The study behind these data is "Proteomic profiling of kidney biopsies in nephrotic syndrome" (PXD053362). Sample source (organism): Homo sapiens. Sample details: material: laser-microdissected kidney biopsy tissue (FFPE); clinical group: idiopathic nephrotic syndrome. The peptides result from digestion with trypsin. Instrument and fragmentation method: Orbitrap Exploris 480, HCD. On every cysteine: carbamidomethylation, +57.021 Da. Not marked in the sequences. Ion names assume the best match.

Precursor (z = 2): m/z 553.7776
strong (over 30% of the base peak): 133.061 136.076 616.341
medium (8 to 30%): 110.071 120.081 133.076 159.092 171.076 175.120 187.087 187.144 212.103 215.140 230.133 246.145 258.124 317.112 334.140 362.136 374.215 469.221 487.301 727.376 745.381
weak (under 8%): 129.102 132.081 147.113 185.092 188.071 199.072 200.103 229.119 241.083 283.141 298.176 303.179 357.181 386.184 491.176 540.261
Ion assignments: 133.061 = y1 | 159.092 = imm(W) | 229.119 = y2-NH3 | 230.133 = a2 | 246.145 = y2 | 258.124 = b2 | 386.184 = b3 | 469.221 = b4-H2O | 540.261 = b5-H2O
Putative peptide: AWQTATTTLN - favoured, 70%; alternatively another sequence or form - outside chance, 30%
Neutral mass: 1105.541 Da